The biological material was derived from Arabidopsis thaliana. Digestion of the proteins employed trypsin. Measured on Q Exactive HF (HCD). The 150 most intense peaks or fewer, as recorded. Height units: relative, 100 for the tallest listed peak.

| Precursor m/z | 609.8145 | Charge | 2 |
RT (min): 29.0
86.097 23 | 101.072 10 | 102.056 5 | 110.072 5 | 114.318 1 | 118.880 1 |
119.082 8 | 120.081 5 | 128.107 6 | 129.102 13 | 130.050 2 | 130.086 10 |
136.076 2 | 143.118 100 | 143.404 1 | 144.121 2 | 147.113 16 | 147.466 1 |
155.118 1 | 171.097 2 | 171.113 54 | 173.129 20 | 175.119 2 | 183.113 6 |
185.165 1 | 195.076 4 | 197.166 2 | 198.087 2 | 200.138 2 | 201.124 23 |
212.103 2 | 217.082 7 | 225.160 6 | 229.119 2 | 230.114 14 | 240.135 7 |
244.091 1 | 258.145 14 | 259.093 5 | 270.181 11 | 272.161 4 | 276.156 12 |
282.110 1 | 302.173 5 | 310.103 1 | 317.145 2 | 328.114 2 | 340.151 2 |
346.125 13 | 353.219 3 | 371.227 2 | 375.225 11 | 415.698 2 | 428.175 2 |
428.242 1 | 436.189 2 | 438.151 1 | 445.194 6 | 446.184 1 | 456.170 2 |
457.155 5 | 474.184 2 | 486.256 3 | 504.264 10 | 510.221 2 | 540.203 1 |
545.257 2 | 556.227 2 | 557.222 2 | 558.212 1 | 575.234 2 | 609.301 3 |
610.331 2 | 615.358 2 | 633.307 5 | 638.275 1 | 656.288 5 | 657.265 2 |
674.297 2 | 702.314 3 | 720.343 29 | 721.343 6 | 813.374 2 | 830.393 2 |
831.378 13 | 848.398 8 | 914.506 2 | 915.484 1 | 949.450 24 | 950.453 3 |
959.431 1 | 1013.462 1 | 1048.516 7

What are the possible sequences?
1) GIVTQSEEVEK (99%)

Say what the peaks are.
mz,ion
86.097,imm(L/I)
101.072,imm(Q)
102.056,imm(E)
129.102,y1-18
130.086,y1-17
143.118,a2
144.121,a2 isotope
147.113,y1
171.113,b2
173.129,internal VT-28
183.113,internal VT-18
201.124,internal VT
212.103,internal TQ-18
217.082,internal SE
229.119,internal EV
230.114,internal TQ
258.145,y2-18
259.093,internal EE
270.181,b3
276.156,y2
317.145,internal TQS
328.114,internal SEE-18
346.125,internal SEE
353.219,b4-18
371.227,b4
375.225,y3
415.698,y7-18^2+
445.194,internal SEEV
474.184,internal QSEE
486.256,y4-18
504.264,y4
633.307,y5
720.343,y6
721.343,y6 isotope
830.393,y7-18
831.378,y7-17
848.398,y7
949.450,y8
950.453,y8 isotope
1048.516,y9

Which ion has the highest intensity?
At m/z 143.118 the ion is a2, which denotes the first 2 residues (GI), charge 1+, minus CO.

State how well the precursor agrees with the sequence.
The calculated m/z comes out at 609.8142, for an error of +0.4 ppm.